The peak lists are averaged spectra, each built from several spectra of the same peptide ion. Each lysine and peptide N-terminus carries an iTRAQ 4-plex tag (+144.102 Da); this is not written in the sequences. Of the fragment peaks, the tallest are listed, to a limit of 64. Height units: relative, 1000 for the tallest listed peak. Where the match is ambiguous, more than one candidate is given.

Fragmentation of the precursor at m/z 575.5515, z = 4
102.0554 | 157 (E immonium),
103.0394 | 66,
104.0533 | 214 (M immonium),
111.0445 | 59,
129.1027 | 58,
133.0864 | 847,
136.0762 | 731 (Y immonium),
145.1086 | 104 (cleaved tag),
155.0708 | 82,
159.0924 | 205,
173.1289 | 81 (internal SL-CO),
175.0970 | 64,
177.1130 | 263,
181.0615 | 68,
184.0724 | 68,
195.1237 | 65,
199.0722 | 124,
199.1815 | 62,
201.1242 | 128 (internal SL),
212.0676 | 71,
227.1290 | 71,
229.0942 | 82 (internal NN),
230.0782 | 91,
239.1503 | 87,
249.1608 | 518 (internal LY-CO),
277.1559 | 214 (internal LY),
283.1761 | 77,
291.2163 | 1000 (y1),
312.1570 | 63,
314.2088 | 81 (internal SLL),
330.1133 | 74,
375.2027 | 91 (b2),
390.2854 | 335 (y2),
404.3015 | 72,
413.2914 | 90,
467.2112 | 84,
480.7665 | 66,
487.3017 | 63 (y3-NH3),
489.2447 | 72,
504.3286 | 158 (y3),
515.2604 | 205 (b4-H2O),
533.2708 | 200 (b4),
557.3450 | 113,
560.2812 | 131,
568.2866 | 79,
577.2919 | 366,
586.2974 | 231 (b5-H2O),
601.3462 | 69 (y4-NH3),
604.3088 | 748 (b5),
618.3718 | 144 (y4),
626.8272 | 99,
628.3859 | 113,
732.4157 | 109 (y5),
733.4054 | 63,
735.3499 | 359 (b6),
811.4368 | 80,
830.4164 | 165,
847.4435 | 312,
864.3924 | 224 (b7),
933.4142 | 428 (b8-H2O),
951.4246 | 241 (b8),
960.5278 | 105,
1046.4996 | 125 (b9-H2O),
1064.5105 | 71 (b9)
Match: TEGTAMESLLYLNNNNVK
Confidence: confident
Next best: n/a
Mods: only the fixed ones | Elemental formula: C93[13C]6H163N25[15N]2O33S | Theoretical neutral mass: 2298.1769 Da | Explained intensity: 61% | Order not shown by the fragments: T1-E2, G3-T4, L10-N13

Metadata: Sampled organism(s): Plasmodium falciparum. Fragmentation was carried out by HCD.